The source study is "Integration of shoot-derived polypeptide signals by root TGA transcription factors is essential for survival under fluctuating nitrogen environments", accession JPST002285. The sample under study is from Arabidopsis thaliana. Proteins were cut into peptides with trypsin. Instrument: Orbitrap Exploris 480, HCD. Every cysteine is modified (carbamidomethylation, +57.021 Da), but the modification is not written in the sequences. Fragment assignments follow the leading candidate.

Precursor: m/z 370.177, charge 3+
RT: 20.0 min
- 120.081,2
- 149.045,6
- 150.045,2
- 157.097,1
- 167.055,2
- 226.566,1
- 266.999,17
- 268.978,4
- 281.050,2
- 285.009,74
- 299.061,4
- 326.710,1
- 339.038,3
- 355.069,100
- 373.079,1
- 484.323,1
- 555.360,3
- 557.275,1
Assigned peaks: 120.081 is Imm-F, 557.275 is y5
First choice: AGEFFSSAHR
Est. probability: 60%
Alternative assignments: something else (40%)
Neutral mass: 1107.509 Da